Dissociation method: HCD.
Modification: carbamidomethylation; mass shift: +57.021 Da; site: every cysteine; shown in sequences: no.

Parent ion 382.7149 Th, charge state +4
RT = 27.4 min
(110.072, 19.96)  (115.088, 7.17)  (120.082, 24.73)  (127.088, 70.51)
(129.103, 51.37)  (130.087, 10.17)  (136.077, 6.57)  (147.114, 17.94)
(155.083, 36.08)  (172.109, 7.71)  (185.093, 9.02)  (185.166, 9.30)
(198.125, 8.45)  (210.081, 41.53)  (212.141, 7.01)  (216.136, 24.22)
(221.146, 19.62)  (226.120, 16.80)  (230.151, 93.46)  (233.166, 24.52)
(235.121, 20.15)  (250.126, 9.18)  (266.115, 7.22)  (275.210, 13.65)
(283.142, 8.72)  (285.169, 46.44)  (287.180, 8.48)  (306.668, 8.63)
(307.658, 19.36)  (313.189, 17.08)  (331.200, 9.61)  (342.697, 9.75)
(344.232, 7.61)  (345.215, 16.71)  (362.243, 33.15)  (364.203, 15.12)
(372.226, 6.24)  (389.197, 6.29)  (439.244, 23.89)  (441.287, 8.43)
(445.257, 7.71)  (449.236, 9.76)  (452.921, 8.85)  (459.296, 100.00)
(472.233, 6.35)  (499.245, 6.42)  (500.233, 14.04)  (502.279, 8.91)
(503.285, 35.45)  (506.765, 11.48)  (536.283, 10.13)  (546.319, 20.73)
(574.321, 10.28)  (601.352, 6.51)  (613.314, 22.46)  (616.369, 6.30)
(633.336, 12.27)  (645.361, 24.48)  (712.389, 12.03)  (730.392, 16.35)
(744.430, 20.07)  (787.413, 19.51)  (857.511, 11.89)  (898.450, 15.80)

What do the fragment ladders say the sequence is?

Precursor at m/z 382.7149 and 4+, hence neutral mass 1526.830 Da.

y series, read from the C-terminus, beginning at water plus a proton (19.018):
y1 147.114: +128.096 = K
y2 275.210: +128.096 = K
y3 362.243: +87.033 = S
y4 459.296: +97.053 = P
y5 574.321: +115.025 = D
y6 645.361: +71.040 = A
y7 744.430: +99.069 = V
y8 857.511: +113.081 = L/I
Difference between MH+ and the last y ion: 670.33 = a gap (residues unknown)

b-ion series, N-terminus onward, starting at 1.007 (a proton):
b2 155.083: +154.076 = a gap that may be G + P (this step gives no order)
b3 283.142: +128.059 = Q

Across the two ladders, b 283.142 to the complement of y 857.511: 388.19 = a gap (residues unknown)

Together the steps give [154.076]Q[388.19]LVADPSKK, with each open stretch written as its mass. Each L may be isoleucine.

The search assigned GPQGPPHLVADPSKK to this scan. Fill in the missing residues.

154.076: GP, 154.074 by calculation
388.19: GPPH, 388.186 by calculation
Its calculated mass is 1526.821 Da, and the precursor gives 1526.830.

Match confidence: very strong, 99%
What each peak is: {"y(4)": 459.296, "y(4)^2": 230.151, "a(2)": 127.088, "y(1)-H2O": 129.103, "b(2)": 155.083, "y(3)": 362.243, "y(6)": 645.361, "internal-SK": 216.136, "y(10)^2": 546.319, "internal-PH": 235.121, "y(7)": 744.430, "immonium H": 110.072, "y(4)-H2O^2": 221.146, "y(1)": 147.114, "internal-PSK": 313.189, "internal-PQ": 226.120, "y(3)-NH3": 345.215, "y(7)-NH3^2": 364.203, "y(2)": 275.210, "internal-PHLVAD": 633.336, "y(8)": 857.511, "y(5)": 574.321, "y(1)-NH3": 130.087, "internal-PS": 185.093, "b(3)": 283.142, "internal-PQ-CO": 198.125, "y(4)-H2O": 441.287, "internal-PPHL": 445.257, "y(3)-H2O": 344.232, "b(3)-NH3": 266.115, "internal-GPPH": 389.197}